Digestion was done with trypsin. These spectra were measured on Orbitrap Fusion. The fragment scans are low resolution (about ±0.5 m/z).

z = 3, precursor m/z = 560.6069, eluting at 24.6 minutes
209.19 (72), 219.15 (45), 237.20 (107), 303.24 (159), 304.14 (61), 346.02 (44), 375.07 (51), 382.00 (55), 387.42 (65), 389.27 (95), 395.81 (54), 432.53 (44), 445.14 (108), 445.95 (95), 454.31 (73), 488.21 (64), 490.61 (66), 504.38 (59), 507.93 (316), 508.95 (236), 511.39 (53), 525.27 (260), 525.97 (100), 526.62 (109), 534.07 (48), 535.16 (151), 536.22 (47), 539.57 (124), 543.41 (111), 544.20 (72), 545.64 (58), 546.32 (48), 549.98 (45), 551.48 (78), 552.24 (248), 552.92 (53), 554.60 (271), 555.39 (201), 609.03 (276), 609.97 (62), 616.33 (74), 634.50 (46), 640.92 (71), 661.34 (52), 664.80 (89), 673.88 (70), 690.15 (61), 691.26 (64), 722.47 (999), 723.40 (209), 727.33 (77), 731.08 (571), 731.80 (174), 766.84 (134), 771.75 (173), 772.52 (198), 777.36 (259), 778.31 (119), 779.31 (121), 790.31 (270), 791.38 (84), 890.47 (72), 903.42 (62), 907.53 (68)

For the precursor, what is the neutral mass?
1678.799 Da, i.e. (m/z − 1.00728) × 3.

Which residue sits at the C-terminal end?
R, that is, arginine.

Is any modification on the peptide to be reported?
No modifications to list.

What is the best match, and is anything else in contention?
HVYFNELSEEEKR, 0.99

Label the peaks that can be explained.
y2 +KR 303.24, y6 777.36, y6 2+ 389.27, y7 +L 890.47, y10 2+ +FNE 640.92, y11 2+ +Y 722.47, y12 2+ +V 771.75, b2 +HV 237.20, b5 +YFN 661.34, b6 +E 790.31, b6 2+ 395.81, b7 +L 903.42, b2-H2O 219.15, a2 209.19, y6 isotope 778.31, b6 isotope 791.38

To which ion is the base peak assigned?
You are looking at y11 2+ at m/z 722.47, which corresponds to the last 11 residues (YFNELSEEEKR), charge 2+.